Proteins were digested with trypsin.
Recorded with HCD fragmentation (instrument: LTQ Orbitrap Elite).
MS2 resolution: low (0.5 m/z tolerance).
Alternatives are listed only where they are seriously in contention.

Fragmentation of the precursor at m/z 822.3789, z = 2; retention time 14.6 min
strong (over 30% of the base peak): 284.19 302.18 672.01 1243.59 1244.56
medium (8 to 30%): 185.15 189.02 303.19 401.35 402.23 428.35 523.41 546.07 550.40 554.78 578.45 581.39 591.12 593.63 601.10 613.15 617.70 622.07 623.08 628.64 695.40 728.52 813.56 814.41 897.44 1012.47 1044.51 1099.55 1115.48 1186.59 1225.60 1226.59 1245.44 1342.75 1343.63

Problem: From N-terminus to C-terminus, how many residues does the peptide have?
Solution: Residues: 15.

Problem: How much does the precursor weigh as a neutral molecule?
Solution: The expression (m/z − 1.00728) × 2 evaluates to 1642.743 Da.

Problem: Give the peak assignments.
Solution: 581.39 y4, 695.40 y5, 897.44 y7, 1012.47 y8, 1099.55 y9, 550.40 y9++, 1186.59 y10, 1243.59 y11, 1342.75 y12, 672.01 y12++, 728.52 y13++, 189.02 b2, 302.18 b3, 401.35 b4, 1225.60 y11-H2O, 284.19 b3-H2O, 813.56 precursor-H2O++, 1244.56 y11 isotope, 1343.63 y12 isotope

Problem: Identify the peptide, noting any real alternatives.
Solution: TSLVGSSDSDNYDRK 0.99

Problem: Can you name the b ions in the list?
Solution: b2, b3 and b4.